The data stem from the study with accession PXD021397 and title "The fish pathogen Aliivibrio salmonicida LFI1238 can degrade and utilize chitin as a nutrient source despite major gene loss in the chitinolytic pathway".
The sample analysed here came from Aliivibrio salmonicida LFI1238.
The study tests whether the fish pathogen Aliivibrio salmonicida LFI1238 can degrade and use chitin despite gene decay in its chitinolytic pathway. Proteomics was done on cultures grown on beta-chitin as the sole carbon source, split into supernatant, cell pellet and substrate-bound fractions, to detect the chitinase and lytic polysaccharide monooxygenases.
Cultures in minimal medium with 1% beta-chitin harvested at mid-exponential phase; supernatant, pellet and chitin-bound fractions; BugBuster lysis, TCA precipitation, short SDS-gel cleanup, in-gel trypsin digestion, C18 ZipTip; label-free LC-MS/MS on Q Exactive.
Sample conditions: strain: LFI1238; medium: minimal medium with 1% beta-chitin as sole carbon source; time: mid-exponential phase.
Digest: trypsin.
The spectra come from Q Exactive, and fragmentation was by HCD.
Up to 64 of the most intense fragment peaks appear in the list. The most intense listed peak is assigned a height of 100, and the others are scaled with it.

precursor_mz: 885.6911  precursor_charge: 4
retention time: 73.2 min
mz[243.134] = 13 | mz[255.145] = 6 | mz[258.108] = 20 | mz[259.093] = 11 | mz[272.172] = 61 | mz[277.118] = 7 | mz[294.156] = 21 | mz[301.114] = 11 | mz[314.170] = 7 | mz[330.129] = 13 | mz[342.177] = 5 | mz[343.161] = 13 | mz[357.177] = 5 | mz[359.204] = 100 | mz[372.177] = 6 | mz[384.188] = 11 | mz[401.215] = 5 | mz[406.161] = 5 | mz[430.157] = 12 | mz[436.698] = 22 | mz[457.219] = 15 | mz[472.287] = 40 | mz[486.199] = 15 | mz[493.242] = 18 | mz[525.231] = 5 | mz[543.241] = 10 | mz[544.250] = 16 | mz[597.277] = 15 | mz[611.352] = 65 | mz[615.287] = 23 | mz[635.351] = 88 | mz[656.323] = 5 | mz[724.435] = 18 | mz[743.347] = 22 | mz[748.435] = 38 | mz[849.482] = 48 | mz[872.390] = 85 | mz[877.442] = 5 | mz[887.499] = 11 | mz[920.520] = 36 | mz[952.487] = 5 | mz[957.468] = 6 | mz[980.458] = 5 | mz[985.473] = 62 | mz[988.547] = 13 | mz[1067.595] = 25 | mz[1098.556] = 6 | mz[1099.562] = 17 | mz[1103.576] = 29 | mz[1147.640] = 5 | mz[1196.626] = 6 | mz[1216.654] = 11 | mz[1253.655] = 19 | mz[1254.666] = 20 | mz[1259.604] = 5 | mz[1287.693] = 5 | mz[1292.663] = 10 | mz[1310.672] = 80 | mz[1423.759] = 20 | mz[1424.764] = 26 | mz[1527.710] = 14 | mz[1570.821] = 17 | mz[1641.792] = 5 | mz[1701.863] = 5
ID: GHVYSAQELLGGDAELAEEFIGGEFATLYLSPR
Estimated confidence: 99%
Mods: none; Calculated mass: 3538.7256 Da; Cleavages seen: 22 of 32; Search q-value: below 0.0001; Measured neutral mass: 3538.735 Da; Order not shown by the fragments: G1-V3, G11-E15, L16-E19, P32-R33
Labelled peaks: 243.134 = internal EL, 255.145 = y(2)-NH3, 258.108 = internal QE, 259.093 = internal EE, 272.172 = y(2), 277.118 = internal EF, 294.156 = b(3), 301.114 = internal GGDA, 314.170 = internal AEL, 330.129 = internal AEE, 342.177 = y(3)-NH3, 343.161 = internal LGGD, 357.177 = internal IGGE, 359.204 = y(3), 372.177 = b(7)^2+, 406.161 = internal EEF, 436.698 = b(8)^2+, 457.219 = b(4), 472.287 = y(4), 493.242 = b(9)^2+, 544.250 = b(5), 597.277 = b(6)-H2O, 615.287 = b(6), 635.351 = y(5), 743.347 = b(7), 748.435 = y(6), 849.482 = y(7), 872.390 = b(8), 920.520 = y(8), 985.473 = b(9), 1067.595 = y(9), 1098.556 = b(10), 1196.626 = y(10), 1253.655 = y(11), 1254.666 = y(11) M+1, 1292.663 = y(12)-H2O, 1310.672 = y(12), 1423.759 = y(13), 1424.764 = y(13) M+1, 1527.710 = b(15), 1570.821 = y(14)